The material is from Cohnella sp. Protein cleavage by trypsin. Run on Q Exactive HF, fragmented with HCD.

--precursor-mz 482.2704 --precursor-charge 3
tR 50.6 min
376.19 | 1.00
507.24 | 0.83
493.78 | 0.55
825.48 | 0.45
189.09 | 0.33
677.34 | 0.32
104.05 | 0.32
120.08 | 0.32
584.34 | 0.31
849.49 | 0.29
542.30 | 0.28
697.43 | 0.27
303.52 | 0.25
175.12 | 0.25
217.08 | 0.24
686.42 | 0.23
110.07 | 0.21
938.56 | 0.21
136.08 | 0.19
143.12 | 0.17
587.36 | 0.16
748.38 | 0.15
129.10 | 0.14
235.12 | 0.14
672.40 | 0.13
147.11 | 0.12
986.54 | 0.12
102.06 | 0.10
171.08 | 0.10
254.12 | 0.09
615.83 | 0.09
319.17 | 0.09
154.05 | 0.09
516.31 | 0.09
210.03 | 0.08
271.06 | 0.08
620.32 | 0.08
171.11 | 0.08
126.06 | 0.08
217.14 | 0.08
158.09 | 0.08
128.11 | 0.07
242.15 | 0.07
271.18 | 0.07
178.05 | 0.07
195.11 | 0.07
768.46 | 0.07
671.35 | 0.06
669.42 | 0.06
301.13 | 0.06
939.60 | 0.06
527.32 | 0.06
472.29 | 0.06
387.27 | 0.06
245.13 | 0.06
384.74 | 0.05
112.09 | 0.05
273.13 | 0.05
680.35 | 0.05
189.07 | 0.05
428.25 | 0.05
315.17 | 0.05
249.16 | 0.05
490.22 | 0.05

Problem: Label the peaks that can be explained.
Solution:
mz,ion
102.06,immonium E
104.05,immonium M
112.09,immonium R-NH3
143.12,internal-GI-CO
158.09,y1-NH3
171.11,internal-GI
175.12,y1
189.07,internal-MG
242.15,internal-GIA
254.12,y5²⁺
315.17,b3
319.17,y3
376.19,y4
384.74,b8²⁺
428.25,b4
507.24,y5
527.32,b5
584.34,b6
620.32,y6
677.34,y7
697.43,b7
748.38,y8
768.46,b8
825.48,b9
938.56,b10

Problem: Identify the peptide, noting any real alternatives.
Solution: KGEIVGIAGLMGSGR 99%

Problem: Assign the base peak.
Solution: m/z 376.19 is due to y4, that is, the last 4 residues (GSGR), charge 1+.

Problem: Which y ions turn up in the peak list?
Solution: y1, y3, y4, y5, y6, y7 and y8.

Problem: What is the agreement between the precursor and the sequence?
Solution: The deviation from the calculated m/z of 482.2695 is +1.8 ppm.

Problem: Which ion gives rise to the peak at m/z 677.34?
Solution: The ion at m/z 677.34 is y7, corresponding to the last 7 residues (GLMGSGR), charge 1+.